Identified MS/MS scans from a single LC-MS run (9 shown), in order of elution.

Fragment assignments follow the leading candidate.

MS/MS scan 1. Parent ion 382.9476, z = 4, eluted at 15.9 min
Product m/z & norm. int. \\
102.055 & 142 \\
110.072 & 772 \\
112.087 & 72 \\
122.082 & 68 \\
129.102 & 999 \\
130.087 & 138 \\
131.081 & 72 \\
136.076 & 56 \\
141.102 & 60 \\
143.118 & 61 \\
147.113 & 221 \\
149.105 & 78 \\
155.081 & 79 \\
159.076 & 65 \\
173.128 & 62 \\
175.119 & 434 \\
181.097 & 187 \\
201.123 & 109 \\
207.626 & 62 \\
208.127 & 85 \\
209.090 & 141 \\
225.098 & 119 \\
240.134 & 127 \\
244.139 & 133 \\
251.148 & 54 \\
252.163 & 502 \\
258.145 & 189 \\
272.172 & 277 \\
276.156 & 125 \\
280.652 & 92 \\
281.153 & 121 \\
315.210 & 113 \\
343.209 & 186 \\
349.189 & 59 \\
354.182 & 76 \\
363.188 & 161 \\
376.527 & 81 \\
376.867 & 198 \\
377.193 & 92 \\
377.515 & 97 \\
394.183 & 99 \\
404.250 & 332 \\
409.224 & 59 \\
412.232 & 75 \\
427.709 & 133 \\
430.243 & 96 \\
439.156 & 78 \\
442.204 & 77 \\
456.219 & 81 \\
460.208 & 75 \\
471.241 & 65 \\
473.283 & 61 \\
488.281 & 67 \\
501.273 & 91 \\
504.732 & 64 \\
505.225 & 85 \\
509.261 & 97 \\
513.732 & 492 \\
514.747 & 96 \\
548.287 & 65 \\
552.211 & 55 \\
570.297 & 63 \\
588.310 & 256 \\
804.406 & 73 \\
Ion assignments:
- y1, 147.113
- y2, 276.156
- y3, 404.250
- y4(2+), 252.163
- y7, 804.406
- y8(2+), 471.241
- b2, 244.139
- b3, 343.209
- b4, 430.243
- b5, 501.273
- b6, 588.310
- b7(2+), 363.188
- b8(2+), 427.709
- b9(2+), 456.219
- b10(2+), 513.732
- y1-H2O, 129.102
- y1-NH3, 130.087
- y2-H2O, 258.145
- b4-H2O, 412.232
- b6-H2O, 570.297
- b7-H2O(2+), 354.182
- b10-H2O(2+), 504.732
- b10-NH3(2+), 505.225
- a3, 315.210
- a5, 473.283
- int(SA-CO), 131.081
- int(SA), 159.076
- int(SH), 225.098
- int(HEGD), 439.156
- imm(E), 102.055
- imm(H), 110.072
- imm(R-NH3), 112.087
Ranked matches:
* RSVSASHEGDVKEK 99%
Molecular formula: C62H105N21O24
Calculated mass: 1527.7641 Da
Source protein: Delta(14)-sterol reductase LBR (Lbr, Q3U9G9)
Stretches of unproven order: R1-S2

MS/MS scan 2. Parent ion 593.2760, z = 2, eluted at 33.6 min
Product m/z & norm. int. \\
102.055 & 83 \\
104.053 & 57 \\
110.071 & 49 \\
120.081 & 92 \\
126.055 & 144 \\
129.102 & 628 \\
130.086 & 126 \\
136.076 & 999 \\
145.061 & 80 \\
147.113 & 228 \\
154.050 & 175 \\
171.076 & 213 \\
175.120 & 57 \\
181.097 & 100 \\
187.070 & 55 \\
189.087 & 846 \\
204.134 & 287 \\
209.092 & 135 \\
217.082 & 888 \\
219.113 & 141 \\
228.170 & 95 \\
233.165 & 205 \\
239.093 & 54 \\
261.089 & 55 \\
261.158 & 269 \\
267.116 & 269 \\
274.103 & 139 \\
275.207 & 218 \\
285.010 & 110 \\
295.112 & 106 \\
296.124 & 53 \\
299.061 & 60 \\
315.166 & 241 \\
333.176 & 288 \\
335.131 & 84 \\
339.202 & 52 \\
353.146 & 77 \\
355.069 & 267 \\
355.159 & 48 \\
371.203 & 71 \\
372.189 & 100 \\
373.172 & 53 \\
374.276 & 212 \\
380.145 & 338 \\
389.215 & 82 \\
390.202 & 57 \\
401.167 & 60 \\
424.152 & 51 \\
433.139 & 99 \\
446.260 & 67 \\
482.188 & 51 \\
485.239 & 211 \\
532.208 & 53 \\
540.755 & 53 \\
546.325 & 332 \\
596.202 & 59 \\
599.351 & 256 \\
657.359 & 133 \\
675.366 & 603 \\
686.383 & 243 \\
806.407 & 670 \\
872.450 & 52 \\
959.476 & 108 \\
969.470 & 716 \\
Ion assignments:
- y1, 147.113
- y2, 275.207
- y3, 374.276
- y5, 546.325
- y6, 675.366
- y7, 806.407
- y8, 969.470
- y8(2+), 485.239
- b2, 217.082
- b3, 380.145
- y1-H2O, 129.102
- y1-NH3, 130.086
- y6-H2O, 657.359
- y9-H2O(2+), 540.755
- a2, 189.087
- int(EG), 187.070
- int(VK), 228.170
- int(ME), 261.089
- int(YM-CO), 267.116
- int(YM), 295.112
- int(EGDV), 401.167
- int(EYM), 424.152
- int(MEGD), 433.139
- imm(E), 102.055
- imm(M), 104.053
- imm(Y), 136.076
Ranked matches:
* SEYMEGDVKK 99%
Molecular formula: C50H80N12O19S
Calculated mass: 1184.5383 Da
Source protein: Aminopeptidase N (Anpep, P97449)
Stretches of unproven order: S1-E2, G6-D7

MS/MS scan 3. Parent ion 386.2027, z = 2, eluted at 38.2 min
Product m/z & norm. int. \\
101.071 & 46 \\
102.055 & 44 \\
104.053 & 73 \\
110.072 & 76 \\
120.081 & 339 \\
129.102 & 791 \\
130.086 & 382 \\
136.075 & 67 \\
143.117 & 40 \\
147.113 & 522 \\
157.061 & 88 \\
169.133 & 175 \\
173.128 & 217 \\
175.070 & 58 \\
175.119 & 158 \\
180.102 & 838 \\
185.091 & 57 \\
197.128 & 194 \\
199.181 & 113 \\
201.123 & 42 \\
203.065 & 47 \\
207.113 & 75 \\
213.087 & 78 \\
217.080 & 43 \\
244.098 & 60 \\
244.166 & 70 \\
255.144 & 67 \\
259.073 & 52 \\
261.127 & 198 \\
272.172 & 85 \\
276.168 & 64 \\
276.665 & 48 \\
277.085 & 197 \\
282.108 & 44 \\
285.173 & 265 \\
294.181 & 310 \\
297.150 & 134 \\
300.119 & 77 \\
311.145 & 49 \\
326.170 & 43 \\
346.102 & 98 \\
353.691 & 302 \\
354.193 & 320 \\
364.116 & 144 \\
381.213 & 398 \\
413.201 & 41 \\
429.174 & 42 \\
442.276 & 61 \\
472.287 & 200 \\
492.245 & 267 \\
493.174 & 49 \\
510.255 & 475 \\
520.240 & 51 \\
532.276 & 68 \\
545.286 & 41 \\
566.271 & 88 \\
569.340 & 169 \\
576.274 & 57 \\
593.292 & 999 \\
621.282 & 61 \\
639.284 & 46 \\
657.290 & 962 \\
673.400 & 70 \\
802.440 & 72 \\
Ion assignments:
- y1, 175.119
- y2, 272.172
- y4, 472.287
- y5, 569.340
- y5(2+), 285.173
- b2, 203.065
- b3, 300.119
- y2-NH3, 255.144
- y5-H2O(2+), 276.168
- b3-H2O, 282.108
- a2, 175.070
Ranked matches:
* SDPSLPR 85%
Molecular formula: C32H54N10O12
Calculated mass: 770.3923 Da
Source protein: Lactase/phlorizin hydrolase (Lct, F8VPT3)
Stretches of unproven order: S1-D2, S4-L5

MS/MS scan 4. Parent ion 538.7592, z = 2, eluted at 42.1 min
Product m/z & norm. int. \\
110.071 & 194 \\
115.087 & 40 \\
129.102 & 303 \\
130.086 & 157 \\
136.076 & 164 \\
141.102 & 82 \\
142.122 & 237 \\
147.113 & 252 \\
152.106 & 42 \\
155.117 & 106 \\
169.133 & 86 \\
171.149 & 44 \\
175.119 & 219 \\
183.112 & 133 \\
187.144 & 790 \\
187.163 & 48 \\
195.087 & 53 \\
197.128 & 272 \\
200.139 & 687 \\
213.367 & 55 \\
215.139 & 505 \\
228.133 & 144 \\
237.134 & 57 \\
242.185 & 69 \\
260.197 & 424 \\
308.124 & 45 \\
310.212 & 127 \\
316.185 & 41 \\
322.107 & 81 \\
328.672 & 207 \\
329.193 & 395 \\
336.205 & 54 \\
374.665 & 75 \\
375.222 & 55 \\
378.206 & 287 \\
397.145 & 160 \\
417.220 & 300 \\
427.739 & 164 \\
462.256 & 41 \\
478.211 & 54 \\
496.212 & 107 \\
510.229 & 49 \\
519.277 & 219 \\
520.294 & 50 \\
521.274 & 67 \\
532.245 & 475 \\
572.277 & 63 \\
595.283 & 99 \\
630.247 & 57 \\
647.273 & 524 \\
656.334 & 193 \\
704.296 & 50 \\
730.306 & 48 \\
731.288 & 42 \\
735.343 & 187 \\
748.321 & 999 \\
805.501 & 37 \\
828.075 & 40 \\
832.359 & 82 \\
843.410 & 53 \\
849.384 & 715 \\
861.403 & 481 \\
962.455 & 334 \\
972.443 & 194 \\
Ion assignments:
- y1, 175.119
- y3, 329.193
- y5, 572.277
- y6, 735.343
- y7, 849.384
- b2, 228.133
- b6, 748.321
- y7-NH3, 832.359
- a2, 200.139
- imm(Y), 136.076
Ranked matches:
* NINYQDGPR 99%
Molecular formula: C45H69N15O16
Calculated mass: 1075.5047 Da
Source protein: Ubiquitin-associated domain-containing protein 2 (Ubac2, Q8R1K1)
Stretches of unproven order: N1-I2, Q5-D6, G7-P8

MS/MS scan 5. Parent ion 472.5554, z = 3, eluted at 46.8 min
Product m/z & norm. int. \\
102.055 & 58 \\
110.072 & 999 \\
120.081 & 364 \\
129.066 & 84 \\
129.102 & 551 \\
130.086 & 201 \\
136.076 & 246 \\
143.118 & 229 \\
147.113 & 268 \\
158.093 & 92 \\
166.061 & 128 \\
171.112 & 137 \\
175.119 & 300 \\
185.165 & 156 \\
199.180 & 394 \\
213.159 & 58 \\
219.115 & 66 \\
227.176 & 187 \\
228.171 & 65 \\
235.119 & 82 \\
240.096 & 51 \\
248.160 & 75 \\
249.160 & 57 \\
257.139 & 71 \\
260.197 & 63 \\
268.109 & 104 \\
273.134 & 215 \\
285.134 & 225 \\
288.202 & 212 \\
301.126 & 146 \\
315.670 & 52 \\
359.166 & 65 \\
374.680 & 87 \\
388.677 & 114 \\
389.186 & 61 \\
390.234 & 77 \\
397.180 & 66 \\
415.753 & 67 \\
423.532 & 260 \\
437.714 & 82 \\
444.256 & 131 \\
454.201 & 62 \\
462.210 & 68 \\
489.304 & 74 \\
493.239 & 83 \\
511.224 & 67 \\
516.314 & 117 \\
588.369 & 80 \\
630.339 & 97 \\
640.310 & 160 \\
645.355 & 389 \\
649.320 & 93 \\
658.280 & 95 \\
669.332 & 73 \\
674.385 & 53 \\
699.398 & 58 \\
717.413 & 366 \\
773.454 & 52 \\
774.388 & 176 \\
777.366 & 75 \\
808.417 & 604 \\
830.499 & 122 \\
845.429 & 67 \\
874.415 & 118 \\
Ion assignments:
- y1, 147.113
- y2, 248.160
- y4, 493.239
- y5, 640.310
- y6, 777.366
- y6(2+), 389.186
- y7, 874.415
- y7(2+), 437.714
- y10(3+), 423.532
- b2, 285.134
- b6(2+), 388.677
- b7(2+), 462.210
- y1-H2O, 129.102
- y1-NH3, 130.086
- a2, 257.139
- imm(E), 102.055
- imm(H), 110.072
- imm(F), 120.081
Ranked matches:
* FHEQPHFMNTK 99%
Molecular formula: C64H90N18O17S
Calculated mass: 1414.6452 Da
Source protein: Phospholipid-transporting ATPase IC (Atp8b1, Q148W0)
Stretches of unproven order: E3-Q4, M8-N9
Probable second peptide in the scan: HYEVEIR, 2+, precursor 473.24. Ions: y1 175.119, y2 288.202, b2 301.126, y4 516.314, y5 645.355, b5 658.280, y6 808.417

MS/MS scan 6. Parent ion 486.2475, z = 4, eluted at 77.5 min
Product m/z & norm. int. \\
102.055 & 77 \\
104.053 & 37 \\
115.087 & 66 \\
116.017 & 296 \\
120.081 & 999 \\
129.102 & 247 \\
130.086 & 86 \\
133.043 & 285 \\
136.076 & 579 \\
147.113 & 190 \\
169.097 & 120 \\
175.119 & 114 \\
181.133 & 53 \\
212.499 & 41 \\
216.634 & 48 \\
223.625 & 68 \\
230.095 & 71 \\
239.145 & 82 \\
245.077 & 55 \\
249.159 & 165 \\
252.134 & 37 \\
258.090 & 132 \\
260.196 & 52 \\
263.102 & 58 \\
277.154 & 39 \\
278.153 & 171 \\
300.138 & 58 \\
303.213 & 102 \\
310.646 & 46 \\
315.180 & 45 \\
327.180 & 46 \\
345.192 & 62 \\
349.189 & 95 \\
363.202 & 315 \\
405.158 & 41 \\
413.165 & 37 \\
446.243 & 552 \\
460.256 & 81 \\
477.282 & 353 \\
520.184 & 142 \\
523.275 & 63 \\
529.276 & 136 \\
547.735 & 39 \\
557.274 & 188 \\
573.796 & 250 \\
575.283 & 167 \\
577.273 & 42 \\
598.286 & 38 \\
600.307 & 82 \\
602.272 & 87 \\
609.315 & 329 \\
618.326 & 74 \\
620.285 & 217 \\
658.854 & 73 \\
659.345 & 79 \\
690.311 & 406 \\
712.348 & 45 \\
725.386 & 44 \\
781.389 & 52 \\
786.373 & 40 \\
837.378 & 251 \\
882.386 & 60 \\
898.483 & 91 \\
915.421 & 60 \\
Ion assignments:
- y1, 175.119
- y2, 303.213
- y3(2+), 216.634
- y8(2+), 523.275
- y8(3+), 349.189
- y9(2+), 573.796
- y10(2+), 609.315
- y11(2+), 658.854
- b2, 277.154
- y4-H2O, 529.276
- y7-NH3, 915.421
- y10-H2O(2+), 600.307
- a2, 249.159
- imm(E), 102.055
- imm(Y), 136.076
Ranked matches:
* YLEGYVATLNRDDEKR 99%
Molecular formula: C84H132N24O29
Calculated mass: 1940.9592 Da
Source protein: cGMP-dependent protein kinase 2 (Prkg2, Q61410)
Stretches of unproven order: Y1-L2, E3-Y5, L9-D13
Probable second peptide in the scan: KSFPC[Carbamidomethyl]FDEPAMK, 3+, precursor 486.22. Ions: y1 147.113, y2 278.153, b3 363.202, y4 446.243, b4 460.256, y5 575.283, b5 620.285, y6 690.311, y7 837.378, b7 882.386

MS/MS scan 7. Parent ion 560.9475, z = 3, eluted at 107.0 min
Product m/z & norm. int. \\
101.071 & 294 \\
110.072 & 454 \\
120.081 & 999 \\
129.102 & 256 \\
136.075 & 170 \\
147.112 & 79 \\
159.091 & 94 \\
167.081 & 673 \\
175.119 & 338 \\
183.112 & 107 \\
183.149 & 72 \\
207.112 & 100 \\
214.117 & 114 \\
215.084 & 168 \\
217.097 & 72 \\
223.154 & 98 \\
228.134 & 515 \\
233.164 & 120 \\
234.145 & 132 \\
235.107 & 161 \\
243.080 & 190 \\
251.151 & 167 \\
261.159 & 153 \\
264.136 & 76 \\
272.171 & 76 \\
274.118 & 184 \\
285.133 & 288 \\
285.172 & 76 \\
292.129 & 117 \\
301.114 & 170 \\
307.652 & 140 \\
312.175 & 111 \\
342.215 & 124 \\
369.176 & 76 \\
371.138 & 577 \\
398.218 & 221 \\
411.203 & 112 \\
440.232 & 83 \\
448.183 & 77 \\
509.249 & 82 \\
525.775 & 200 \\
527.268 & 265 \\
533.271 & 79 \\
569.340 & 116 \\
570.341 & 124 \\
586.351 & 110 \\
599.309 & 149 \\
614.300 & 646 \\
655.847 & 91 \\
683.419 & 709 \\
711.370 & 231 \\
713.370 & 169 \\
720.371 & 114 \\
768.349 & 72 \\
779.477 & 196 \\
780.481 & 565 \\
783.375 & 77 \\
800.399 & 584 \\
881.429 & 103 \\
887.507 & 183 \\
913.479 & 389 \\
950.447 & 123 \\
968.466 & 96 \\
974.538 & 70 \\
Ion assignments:
- y1, 175.119
- y2, 312.175
- y3, 440.232
- y4, 527.268
- y4(2+), 264.136
- y5, 614.300
- y5(2+), 307.652
- y6, 713.370
- y7, 800.399
- y8, 913.479
- y9(2+), 525.775
- y10(2+), 599.309
- y11(2+), 655.847
- b2, 243.080
- b3, 371.138
- b6, 768.349
- b7, 881.429
- b8, 968.466
- y7-NH3, 783.375
- y12-NH3(2+), 711.370
- b8-H2O, 950.447
- a2, 215.084
- int(HL-CO), 223.154
- int(LF-CO), 233.164
- int(HL), 251.151
- int(LF), 261.159
- int(FH), 285.133
- int(LFH), 398.218
- imm(Q), 101.071
- imm(H), 110.072
- imm(F), 120.081
Ranked matches:
* [Gln->pyro-Glu]-QMQLFHLSVSSQHR 99%
Molecular formula: C73H113N23O21S
Calculated mass: 1679.8202 Da
Source protein: Probable N-acetyltransferase family 8 member 5 (Nat8f5, Q9QXS8)
Stretches of unproven order: Q1-M2

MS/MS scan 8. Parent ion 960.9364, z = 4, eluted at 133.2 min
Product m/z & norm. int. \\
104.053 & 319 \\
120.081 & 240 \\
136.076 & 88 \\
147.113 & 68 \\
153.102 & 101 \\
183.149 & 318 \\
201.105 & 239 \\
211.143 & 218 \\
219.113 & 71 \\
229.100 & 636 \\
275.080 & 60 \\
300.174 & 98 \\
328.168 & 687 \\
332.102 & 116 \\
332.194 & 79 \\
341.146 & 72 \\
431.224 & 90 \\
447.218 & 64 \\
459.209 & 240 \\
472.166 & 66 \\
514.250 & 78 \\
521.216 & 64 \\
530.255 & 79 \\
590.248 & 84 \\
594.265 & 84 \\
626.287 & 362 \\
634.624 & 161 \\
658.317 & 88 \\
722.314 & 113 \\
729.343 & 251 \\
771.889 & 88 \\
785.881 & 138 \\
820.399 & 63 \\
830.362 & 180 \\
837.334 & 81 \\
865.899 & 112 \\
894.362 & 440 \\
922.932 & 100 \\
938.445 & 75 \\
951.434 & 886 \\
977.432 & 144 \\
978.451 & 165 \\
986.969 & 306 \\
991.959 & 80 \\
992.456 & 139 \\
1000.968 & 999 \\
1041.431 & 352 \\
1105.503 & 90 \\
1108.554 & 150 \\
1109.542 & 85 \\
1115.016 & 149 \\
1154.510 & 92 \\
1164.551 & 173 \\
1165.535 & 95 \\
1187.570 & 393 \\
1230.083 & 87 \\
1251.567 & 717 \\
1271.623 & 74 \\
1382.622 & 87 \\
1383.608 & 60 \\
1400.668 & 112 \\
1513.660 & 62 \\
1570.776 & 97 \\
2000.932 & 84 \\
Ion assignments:
- y1, 147.113
- y4, 447.218
- y5, 594.265
- y6, 722.314
- y7, 837.334
- y8, 894.362
- y9, 1041.431
- y9(2+), 521.216
- y10, 1154.510
- y11, 1251.567
- y11(2+), 626.287
- y12, 1382.622
- y13, 1513.660
- b2, 219.113
- b3, 332.194
- b9, 938.445
- b11, 1108.554
- b12, 1271.623
- b13, 1400.668
- b14(2+), 729.343
- b15, 1570.776
- b15(2+), 785.881
- b16(2+), 865.899
- b17(2+), 922.932
- b18(2+), 951.434
- b18(3+), 634.624
- b19, 2000.932
- b19(2+), 1000.968
- b21(2+), 1115.016
- b22(2+), 1164.551
- b23(2+), 1230.083
- y5-CH4SO, 530.255
- y6-CH4SO, 658.317
- y8-CH4SO, 830.362
- y9-CH4SO, 977.432
- y11-CH4SO, 1187.570
- b2-H2O, 201.105
- b19-H2O(2+), 991.959
- b19-NH3(2+), 992.456
- int(PL-CO), 183.149
- int(PL), 211.143
- int(PM), 229.100
- int(C[Carbamidomethyl]N), 275.080
- int(VPM), 328.168
- int(C[Carbamidomethyl]NG), 332.102
- int(PMVM), 459.209
- int(PMVMM), 590.248
- imm(M), 104.053
- imm(F), 120.081
- imm(Y), 136.076
Ranked matches:
* AFITHSGSHGIYEGIC[Carbamidomethyl]NGVPMVMMPLFGDQM[Oxidation]DNAK 99%
Molecular formula: C166H254N44O51S5
Calculated mass: 3839.7238 Da
Stretches of unproven order: A1-F2, T4-H9, G10-I11, P20-M21, D32-A34

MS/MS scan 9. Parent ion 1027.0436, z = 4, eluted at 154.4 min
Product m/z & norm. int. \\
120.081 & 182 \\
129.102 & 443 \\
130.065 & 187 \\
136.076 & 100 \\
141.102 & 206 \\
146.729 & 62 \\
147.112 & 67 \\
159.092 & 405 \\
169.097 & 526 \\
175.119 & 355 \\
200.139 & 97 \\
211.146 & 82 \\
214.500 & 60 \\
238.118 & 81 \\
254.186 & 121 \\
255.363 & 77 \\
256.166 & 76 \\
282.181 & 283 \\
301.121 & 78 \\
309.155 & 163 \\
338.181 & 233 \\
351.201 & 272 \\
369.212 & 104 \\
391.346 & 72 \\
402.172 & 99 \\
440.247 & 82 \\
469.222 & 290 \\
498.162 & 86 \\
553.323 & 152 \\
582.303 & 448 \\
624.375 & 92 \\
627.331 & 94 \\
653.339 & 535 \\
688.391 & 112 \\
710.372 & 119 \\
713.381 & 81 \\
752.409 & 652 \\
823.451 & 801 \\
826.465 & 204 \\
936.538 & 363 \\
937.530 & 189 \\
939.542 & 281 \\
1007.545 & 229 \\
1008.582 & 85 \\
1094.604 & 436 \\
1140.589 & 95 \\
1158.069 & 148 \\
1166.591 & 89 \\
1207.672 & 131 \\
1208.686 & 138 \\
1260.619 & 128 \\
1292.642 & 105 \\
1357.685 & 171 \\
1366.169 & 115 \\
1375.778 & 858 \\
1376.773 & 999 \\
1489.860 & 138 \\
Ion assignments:
- y1, 175.119
- y2, 338.181
- y3, 469.222
- y4, 582.303
- y5, 653.339
- y6, 752.409
- y7, 823.451
- y8, 936.538
- y10, 1094.604
- y11, 1207.672
- y13, 1375.778
- y13(2+), 688.391
- b7, 713.381
- b8, 826.465
- b9, 939.542
- b21(2+), 1166.591
- b21-NH3(2+), 1158.069
- int(PA-CO), 141.102
- int(PA), 169.097
- int(AK), 200.139
- int(IP), 211.146
- int(ALA), 256.166
- int(IPA), 282.181
- int(PAIS), 369.212
- int(PAISA), 440.247
- int(PSDTLI), 627.331
- imm(Y), 136.076
- imm(W), 159.092
- y11+i, 1208.686
- y13+i, 1376.773
Ranked matches:
* IAKPSDTLITTVESNSSWWTNWVIPAISALAVALMYR 90%
Molecular formula: C189H294N46O54S
Calculated mass: 4104.1394 Da
Source protein: Cytochrome b5 (Cyb5a, P56395)
Stretches of unproven order: I1-T7, T10-N21, W22-I24, P25-A26, S28-A29

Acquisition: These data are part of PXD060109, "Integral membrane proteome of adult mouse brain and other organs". Sampled organism(s): Mus musculus. Digestion protease: trypsin.